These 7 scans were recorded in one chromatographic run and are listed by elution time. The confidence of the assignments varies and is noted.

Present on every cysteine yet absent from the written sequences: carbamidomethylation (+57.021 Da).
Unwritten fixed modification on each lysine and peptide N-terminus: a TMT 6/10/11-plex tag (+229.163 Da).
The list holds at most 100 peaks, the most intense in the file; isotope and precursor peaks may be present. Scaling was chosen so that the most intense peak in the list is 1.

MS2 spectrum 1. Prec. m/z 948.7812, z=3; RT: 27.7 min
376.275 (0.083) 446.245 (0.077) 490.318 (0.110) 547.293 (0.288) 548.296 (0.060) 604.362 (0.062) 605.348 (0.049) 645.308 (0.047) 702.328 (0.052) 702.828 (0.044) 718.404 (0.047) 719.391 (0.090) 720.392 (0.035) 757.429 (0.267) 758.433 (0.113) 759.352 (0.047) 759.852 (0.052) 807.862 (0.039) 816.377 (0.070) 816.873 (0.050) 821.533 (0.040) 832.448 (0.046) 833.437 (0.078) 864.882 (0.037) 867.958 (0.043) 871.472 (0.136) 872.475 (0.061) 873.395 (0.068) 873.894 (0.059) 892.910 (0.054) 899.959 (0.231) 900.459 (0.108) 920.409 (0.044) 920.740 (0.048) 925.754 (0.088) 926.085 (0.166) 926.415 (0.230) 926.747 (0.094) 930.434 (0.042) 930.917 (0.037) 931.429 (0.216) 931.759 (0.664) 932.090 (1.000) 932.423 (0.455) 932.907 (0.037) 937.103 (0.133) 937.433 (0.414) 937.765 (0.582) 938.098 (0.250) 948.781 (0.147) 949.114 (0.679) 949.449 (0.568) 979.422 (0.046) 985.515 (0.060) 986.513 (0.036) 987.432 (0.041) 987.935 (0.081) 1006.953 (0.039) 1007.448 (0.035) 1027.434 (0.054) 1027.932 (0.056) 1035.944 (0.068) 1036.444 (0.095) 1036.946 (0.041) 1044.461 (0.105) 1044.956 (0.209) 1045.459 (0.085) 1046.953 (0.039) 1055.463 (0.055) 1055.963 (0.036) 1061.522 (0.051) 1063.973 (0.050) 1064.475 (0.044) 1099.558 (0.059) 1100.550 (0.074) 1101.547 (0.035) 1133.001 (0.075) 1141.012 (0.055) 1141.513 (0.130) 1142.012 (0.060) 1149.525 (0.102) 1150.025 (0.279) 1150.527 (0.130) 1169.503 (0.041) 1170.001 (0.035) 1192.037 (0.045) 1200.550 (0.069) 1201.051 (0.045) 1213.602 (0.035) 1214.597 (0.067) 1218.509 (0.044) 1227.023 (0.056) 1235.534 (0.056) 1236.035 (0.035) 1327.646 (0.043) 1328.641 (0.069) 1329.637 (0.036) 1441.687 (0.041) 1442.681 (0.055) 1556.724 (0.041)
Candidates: none found

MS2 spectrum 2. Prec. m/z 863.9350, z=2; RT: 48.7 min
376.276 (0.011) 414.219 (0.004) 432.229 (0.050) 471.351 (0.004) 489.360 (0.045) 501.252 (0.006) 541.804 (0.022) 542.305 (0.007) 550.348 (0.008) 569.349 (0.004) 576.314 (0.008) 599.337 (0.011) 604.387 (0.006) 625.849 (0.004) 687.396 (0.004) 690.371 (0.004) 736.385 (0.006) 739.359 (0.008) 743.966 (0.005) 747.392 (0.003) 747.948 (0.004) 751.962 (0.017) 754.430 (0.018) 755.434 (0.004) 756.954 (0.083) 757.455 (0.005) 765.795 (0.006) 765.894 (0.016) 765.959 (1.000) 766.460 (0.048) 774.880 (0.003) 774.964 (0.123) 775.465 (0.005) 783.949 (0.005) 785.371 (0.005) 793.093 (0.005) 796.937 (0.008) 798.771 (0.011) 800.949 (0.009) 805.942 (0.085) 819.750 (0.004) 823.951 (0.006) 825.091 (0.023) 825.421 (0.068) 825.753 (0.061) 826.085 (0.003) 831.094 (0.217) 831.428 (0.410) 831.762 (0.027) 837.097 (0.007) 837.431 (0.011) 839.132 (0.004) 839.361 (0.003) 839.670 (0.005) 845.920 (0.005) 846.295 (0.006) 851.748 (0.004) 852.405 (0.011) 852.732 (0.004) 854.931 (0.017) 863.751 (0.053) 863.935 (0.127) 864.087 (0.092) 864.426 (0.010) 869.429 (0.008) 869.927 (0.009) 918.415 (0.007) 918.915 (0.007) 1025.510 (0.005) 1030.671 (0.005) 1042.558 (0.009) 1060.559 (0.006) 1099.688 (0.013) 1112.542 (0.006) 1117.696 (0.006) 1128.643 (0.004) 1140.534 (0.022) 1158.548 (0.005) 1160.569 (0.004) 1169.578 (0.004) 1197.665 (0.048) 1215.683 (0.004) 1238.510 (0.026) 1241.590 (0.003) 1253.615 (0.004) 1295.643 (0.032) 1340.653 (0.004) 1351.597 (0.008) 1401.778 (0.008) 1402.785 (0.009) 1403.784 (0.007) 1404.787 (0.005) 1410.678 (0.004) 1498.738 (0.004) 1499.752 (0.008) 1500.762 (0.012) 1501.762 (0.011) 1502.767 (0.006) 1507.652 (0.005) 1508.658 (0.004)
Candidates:
1. SDS[+79.9663]KS[+79.9663]DIK [0.90]
Mass error: -0.3 ppm
Share of listed intensity explained: 14%
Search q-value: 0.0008
Protein match: Phospholipid-transporting ATPase (PF3D7_1219600, Q8I5L4)
Protein positions: 346-353
Order not shown by the fragments: K4-S5
Interpreted peaks: 376.28 = y1 | 489.36 = y2 | 604.39 = y3 | 1128.64 = y5 | 1295.64 = y6 | 1410.68 = y7 | 432.23 = b2 | 1238.51 = b6 | 1351.60 = b7 | 471.35 = y2-H2O | 1030.67 = y5-H3PO4 | 1197.67 = y6-H3PO4 | 599.34 = y6-H3PO4^2+ | 414.22 = b2-H2O | 501.25 = b3-H3PO4 | 1025.51 = b5-H3PO4 | 1140.53 = b6-H3PO4 | 1253.62 = b7-H3PO4 | 854.93 = prec-H2O^2+ | 863.94 = prec^2+

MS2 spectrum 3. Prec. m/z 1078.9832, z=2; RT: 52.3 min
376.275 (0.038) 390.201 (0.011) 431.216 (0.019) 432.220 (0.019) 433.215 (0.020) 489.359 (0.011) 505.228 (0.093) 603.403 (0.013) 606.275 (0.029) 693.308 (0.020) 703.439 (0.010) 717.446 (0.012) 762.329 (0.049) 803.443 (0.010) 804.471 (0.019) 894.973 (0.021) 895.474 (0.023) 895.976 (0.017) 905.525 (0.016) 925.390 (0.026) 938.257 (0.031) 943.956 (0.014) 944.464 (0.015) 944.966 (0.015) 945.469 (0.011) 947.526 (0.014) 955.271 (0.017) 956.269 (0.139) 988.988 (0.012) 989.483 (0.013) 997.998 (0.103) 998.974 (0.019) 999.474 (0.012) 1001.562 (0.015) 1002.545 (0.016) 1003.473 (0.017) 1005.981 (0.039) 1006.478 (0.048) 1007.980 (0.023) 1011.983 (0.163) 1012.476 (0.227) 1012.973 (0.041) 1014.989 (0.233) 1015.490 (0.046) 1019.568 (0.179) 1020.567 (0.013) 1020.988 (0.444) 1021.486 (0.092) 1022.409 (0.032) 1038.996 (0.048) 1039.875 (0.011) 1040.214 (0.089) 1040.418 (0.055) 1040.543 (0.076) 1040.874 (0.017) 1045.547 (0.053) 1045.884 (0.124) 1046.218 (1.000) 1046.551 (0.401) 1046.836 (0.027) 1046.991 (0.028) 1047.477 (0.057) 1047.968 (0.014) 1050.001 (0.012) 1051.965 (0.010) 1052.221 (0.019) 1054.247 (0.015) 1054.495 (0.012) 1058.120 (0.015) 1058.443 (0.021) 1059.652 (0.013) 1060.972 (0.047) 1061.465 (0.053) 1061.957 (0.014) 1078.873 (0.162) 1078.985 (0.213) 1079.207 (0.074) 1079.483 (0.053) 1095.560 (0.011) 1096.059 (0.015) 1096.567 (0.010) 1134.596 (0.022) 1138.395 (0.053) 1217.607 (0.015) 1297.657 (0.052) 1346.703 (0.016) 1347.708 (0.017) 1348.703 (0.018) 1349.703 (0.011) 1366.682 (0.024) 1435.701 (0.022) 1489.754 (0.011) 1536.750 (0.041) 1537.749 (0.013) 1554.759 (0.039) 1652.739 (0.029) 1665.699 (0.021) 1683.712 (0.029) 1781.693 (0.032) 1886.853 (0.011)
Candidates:
1. CDTSS[+79.9663]YDNTSNNIK [0.98]
Mass error: +0.9 ppm
Share of listed intensity explained: 20%
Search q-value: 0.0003
Protein match: 1-phosphatidylinositol 4-kinase (PF3D7_0509800, Q8I406)
Protein positions: 1135-1148
Order not shown by the fragments: none
Interpreted peaks: 376.28 = y1 | 489.36 = y2 | 603.40 = y3 | 717.45 = y4 | 804.47 = y5 | 905.53 = y6 | 1019.57 = y7 | 1134.60 = y8 | 1297.66 = y9 | 1652.74 = y12 | 390.20 = b1 | 505.23 = b2 | 606.28 = b3 | 693.31 = b4 | 1138.40 = b7 | 1781.69 = b13 | 1001.56 = y7-H2O | 1002.55 = y7-NH3 | 1366.68 = y10-H3PO4 | 1554.76 = y12-H3PO4 | 762.33 = b5-H3PO4 | 925.39 = b6-H3PO4 | 1040.42 = b7-H3PO4 | 1683.71 = b13-H3PO4 | 1078.99 = prec^2+ | 1020.57 = y7 isotope | 1079.48 = prec^2+ isotope

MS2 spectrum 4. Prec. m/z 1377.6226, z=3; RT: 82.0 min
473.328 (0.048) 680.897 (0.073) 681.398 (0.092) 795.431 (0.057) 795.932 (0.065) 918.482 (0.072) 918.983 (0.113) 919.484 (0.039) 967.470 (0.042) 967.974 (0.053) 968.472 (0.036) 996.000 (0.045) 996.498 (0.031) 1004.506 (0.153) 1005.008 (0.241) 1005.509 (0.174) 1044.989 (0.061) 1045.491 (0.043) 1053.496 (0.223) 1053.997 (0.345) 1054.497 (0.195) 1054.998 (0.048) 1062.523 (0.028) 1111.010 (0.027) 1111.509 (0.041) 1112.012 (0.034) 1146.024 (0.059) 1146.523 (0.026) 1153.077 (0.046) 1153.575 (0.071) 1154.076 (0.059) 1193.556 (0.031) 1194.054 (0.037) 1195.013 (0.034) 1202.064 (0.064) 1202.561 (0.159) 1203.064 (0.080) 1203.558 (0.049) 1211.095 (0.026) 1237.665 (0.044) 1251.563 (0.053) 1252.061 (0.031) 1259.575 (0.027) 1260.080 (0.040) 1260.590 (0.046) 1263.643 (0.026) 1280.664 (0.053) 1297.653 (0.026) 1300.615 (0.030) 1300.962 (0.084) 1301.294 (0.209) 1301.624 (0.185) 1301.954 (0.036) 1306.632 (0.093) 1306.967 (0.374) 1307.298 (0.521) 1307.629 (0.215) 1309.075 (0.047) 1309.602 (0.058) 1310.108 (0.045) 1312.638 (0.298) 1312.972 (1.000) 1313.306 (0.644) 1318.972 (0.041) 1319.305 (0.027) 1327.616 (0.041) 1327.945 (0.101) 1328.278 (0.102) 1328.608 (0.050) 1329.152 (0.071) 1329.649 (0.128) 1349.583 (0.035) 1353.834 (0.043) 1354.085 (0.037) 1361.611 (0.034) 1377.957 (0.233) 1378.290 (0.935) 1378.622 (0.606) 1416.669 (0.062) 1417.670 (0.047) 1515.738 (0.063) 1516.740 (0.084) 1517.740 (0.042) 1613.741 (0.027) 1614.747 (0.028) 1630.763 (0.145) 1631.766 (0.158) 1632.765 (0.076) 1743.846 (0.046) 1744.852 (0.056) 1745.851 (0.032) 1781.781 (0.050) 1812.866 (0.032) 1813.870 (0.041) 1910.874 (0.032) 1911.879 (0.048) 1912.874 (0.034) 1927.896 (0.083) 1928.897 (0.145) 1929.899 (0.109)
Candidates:
1. NSSNNNNNNTIVDIS[+79.9663]DGDYT[+79.9663]NDEEGTNKPK [0.98]
Mass error: +2.4 ppm
Share of listed intensity explained: 36%
Protein match: Putative amino acid transporter AAT1 (AAT1, C6KTD0)
Protein positions: 126-155
Order not shown by the fragments: N1-I11, G17-D18, Y19-T20, N21-D22, E23-K28, P29-K30
Interpreted peaks: 473.33 = y2 | 680.90 = y8^2+ | 795.43 = y10^2+ | 967.47 = y12^2+ | 1053.50 = y14^2+ | 1111.01 = y15^2+ | 1416.67 = b11 | 1515.74 = b12 | 1630.76 = b13 | 1743.85 = b14 | 918.48 = y12-H3PO4^2+ | 1004.51 = y14-H3PO4^2+ | 1044.99 = y14-NH3^2+ | 1202.06 = y17-H3PO4^2+ | 1259.58 = y18-H3PO4^2+ | 1349.58 = y19-NH3^2+ | 1613.74 = b13-NH3 | 1812.87 = b15-H3PO4 | 1927.90 = b16-H3PO4 | 681.40 = y8^2+ isotope | 795.93 = y10^2+ isotope | 918.98 = y12-H3PO4^2+ isotope | 919.48 = y12-H3PO4^2+ 2nd isotope | 967.97 = y12^2+ isotope | 968.47 = y12^2+ 2nd isotope | 1005.01 = y14-H3PO4^2+ isotope | 1005.51 = y14-H3PO4^2+ 2nd isotope | 1045.49 = y14-NH3^2+ isotope | 1054.00 = y14^2+ isotope | 1054.50 = y14^2+ 2nd isotope | 1055.00 = y14^2+ 3rd isotope | 1111.51 = y15^2+ isotope | 1112.01 = y15^2+ 2nd isotope | 1202.56 = y17-H3PO4^2+ isotope | 1203.06 = y17-H3PO4^2+ 2nd isotope | 1203.56 = y17-H3PO4^2+ 3rd isotope | 1260.08 = y18-H3PO4^2+ isotope | 1260.59 = y18-H3PO4^2+ 2nd isotope | 1417.67 = b11 isotope | 1516.74 = b12 isotope | 1517.74 = b12 2nd isotope | 1614.75 = b13-NH3 isotope | 1631.77 = b13 isotope | 1632.77 = b13 2nd isotope | 1744.85 = b14 isotope | 1745.85 = b14 2nd isotope | 1813.87 = b15-H3PO4 isotope | 1928.90 = b16-H3PO4 isotope | 1929.90 = b16-H3PO4 2nd isotope

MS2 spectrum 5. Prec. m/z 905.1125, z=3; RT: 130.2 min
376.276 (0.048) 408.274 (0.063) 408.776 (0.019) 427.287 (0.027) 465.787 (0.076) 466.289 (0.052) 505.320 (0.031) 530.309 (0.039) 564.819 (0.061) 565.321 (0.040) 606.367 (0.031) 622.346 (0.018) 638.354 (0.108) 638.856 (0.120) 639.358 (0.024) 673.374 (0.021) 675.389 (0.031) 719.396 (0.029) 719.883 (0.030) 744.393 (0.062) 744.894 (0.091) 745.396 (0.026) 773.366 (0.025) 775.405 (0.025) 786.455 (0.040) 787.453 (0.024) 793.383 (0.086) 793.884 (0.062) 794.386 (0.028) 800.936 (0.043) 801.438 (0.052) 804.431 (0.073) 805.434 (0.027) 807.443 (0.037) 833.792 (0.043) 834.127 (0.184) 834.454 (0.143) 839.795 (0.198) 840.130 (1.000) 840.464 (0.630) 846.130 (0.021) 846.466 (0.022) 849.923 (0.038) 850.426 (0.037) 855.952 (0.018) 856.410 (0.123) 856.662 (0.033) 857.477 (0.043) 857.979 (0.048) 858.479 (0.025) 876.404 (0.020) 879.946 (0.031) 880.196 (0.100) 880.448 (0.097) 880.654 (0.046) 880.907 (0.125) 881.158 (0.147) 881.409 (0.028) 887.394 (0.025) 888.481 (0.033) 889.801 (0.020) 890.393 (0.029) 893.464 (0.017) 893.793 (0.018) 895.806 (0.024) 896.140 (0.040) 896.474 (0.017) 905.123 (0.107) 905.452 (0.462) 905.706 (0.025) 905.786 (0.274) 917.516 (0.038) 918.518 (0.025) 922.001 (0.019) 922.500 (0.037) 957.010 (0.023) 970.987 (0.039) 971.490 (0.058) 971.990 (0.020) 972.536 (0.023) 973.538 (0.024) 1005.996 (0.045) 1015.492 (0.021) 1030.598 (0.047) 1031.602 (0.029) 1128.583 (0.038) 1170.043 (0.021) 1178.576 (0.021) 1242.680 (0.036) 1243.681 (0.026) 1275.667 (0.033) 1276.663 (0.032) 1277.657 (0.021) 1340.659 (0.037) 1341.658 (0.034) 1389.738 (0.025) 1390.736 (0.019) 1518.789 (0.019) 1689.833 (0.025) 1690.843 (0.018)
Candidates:
1. KIDDES[+79.9663]FPDLLES[+79.9663]TEK [0.95]
Mass error: +0.0 ppm
Share of listed intensity explained: 31%
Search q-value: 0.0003
Protein match: Uncharacterized protein MAL13P1.336 (MAL13P1.336, Q8ID39)
Protein positions: 103-118
Order not shown by the fragments: K1-D3, S6-F7, P8-D9, L11-E12
Interpreted peaks: 376.28 = y1 | 505.32 = y2 | 606.37 = y3 | 773.37 = y4 | 1015.49 = y6 | 1128.58 = y7 | 1340.66 = y9 | 408.27 = b3^2+ | 465.79 = b4^2+ | 530.31 = b5^2+ | 793.38 = b9^2+ | 849.92 = b10^2+ | 970.99 = b12^2+ | 675.39 = y4-H3PO4 | 804.43 = y5-H3PO4 | 917.52 = y6-H3PO4 | 1030.60 = y7-H3PO4 | 1242.68 = y9-H3PO4 | 1389.74 = y10-H3PO4 | 564.82 = b6-H3PO4^2+ | 638.35 = b7-H3PO4^2+ | 744.39 = b9-H3PO4^2+ | 800.94 = b10-H3PO4^2+ | 857.48 = b11-H3PO4^2+ | 922.00 = b12-H3PO4^2+ | 408.78 = b3^2+ isotope | 466.29 = b4^2+ isotope | 565.32 = b6-H3PO4^2+ isotope | 638.86 = b7-H3PO4^2+ isotope | 639.36 = b7-H3PO4^2+ 2nd isotope | 744.89 = b9-H3PO4^2+ isotope | 745.40 = b9-H3PO4^2+ 2nd isotope | 793.88 = b9^2+ isotope | 794.39 = b9^2+ 2nd isotope | 801.44 = b10-H3PO4^2+ isotope | 805.43 = y5-H3PO4 isotope | 850.43 = b10^2+ isotope | 857.98 = b11-H3PO4^2+ isotope | 858.48 = b11-H3PO4^2+ 2nd isotope | 918.52 = y6-H3PO4 isotope | 922.50 = b12-H3PO4^2+ isotope | 971.49 = b12^2+ isotope | 971.99 = b12^2+ 2nd isotope | 1031.60 = y7-H3PO4 isotope | 1243.68 = y9-H3PO4 isotope | 1341.66 = y9 isotope | 1390.74 = y10-H3PO4 isotope

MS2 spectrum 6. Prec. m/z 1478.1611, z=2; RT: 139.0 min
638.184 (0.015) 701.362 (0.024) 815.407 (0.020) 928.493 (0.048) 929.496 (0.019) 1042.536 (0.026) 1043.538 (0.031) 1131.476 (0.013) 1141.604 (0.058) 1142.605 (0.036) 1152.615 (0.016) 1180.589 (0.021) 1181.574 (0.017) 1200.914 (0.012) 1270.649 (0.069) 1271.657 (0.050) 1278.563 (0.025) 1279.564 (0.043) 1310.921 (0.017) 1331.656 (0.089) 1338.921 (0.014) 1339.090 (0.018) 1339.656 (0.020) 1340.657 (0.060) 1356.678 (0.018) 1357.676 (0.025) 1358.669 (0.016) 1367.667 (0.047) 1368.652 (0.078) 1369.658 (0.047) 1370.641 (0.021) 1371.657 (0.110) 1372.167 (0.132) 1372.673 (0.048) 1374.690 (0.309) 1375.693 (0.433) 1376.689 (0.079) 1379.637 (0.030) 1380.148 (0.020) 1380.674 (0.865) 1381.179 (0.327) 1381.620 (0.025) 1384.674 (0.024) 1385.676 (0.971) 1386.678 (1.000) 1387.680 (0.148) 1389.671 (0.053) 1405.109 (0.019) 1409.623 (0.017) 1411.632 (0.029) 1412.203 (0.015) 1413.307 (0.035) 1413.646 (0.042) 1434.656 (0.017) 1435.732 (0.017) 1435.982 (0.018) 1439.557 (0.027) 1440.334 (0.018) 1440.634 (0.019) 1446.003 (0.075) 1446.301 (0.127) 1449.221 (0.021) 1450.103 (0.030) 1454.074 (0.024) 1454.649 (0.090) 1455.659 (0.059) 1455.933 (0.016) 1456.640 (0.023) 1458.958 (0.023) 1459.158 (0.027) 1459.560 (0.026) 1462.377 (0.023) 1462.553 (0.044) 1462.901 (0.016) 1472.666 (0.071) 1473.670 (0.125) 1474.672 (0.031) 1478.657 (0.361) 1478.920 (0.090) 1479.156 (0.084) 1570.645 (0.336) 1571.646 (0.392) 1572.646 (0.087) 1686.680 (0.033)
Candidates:
1. DNLENINVEDPPFS[+79.9663]NFS[+79.9663]EEK [0.90]
Mass error: +1.6 ppm
Share of listed intensity explained: 47%
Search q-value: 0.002
Order not shown by the fragments: D1-E4, P11-K20
Interpreted peaks: 1570.65 = y10 | 701.36 = b4 | 815.41 = b5 | 928.49 = b6 | 1042.54 = b7 | 1141.60 = b8 | 1270.65 = b9 | 1385.68 = b10 | 1278.56 = y8-H3PO4 | 1472.67 = y10-H3PO4 | 1367.67 = b10-H2O | 1368.65 = b10-NH3 | 1357.68 = a10 | 929.50 = b6 isotope | 1043.54 = b7 isotope | 1142.61 = b8 isotope | 1271.66 = b9 isotope | 1358.67 = a10 isotope | 1369.66 = b10-NH3 isotope | 1386.68 = b10 isotope | 1387.68 = b10 2nd isotope | 1473.67 = y10-H3PO4 isotope | 1474.67 = y10-H3PO4 2nd isotope | 1571.65 = y10 isotope | 1572.65 = y10 2nd isotope

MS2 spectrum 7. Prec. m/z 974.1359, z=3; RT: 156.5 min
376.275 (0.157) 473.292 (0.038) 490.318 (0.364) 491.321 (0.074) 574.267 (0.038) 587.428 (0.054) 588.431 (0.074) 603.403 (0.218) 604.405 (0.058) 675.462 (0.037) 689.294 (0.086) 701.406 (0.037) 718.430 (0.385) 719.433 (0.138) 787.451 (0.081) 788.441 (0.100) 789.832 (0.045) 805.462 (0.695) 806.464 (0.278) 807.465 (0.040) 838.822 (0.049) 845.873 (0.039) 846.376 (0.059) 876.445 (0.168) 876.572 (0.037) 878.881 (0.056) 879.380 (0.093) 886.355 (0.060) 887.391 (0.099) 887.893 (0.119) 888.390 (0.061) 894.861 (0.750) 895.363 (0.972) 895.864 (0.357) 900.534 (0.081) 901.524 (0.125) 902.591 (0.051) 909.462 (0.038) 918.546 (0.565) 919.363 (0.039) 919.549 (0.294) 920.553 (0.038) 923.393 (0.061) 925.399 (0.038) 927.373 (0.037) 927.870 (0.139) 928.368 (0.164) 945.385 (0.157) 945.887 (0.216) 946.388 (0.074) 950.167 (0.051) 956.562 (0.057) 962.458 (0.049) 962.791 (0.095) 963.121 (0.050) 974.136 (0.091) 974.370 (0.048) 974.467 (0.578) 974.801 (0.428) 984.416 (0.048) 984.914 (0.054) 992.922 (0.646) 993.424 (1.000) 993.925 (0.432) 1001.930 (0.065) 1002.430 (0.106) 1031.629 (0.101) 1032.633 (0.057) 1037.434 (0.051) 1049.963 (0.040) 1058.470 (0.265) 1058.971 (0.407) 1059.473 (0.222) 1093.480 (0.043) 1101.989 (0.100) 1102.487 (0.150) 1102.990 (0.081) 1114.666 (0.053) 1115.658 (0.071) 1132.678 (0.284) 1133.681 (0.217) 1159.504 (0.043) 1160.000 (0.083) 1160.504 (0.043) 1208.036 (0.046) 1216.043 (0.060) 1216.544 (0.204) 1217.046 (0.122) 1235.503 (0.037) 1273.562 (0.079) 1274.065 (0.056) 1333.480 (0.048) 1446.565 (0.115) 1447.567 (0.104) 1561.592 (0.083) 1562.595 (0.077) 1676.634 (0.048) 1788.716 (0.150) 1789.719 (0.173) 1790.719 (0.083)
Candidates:
1. DNDDSFNS[+79.9663]ELDNITILSDLNK [0.99]
Mass error: +2.3 ppm
Share of listed intensity explained: 37%
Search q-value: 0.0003
Protein match: Uncharacterized protein (PF3D7_1405000, Q8IM44)
Protein positions: 276-296
Order not shown by the fragments: D1-D3, S5-F6, S8-E9, N12-I13
Interpreted peaks: 376.28 = y1 | 490.32 = y2 | 603.40 = y3 | 718.43 = y4 | 805.46 = y5 | 918.55 = y6 | 1031.63 = y7 | 1132.68 = y8 | 574.27 = b3 | 689.29 = b4 | 923.39 = b6 | 1037.43 = b7 | 1333.48 = b9 | 1446.57 = b10 | 1561.59 = b11 | 1788.72 = b13 | 473.29 = y2-NH3 | 701.41 = y4-NH3 | 787.45 = y5-H2O | 788.44 = y5-NH3 | 900.53 = y6-H2O | 901.52 = y6-NH3 | 1114.67 = y8-H2O | 1115.66 = y8-NH3 | 1235.50 = b9-H3PO4 | 974.14 = prec^3+ | 491.32 = y2 isotope | 604.41 = y3 isotope | 719.43 = y4 isotope | 806.46 = y5 isotope | 807.47 = y5 2nd isotope | 919.55 = y6 isotope | 920.55 = y6 2nd isotope | 1032.63 = y7 isotope | 1133.68 = y8 isotope | 1447.57 = b10 isotope | 1562.60 = b11 isotope | 1789.72 = b13 isotope | 1790.72 = b13 2nd isotope

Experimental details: The sample was obtained from Plasmodium falciparum 3D7. Sample details: strain: 3D7 DiCre PP7-HA:loxP; material: schizonts (saponin-lysed parasite pellet); medium: RPMI 1640 with Albumax II in human erythrocytes; extract: SMOAC phosphopeptide enrichment, basic reversed-phase fractionation; tmt channels: vehicle (DMSO) vs rapamycin-induced PP7 disruption, 5 each; fraction: fraction 4. The peptides come from proteins digested with trypsin. The measurements used Orbitrap Eclipse as the mass spectrometer and CID for fragmentation.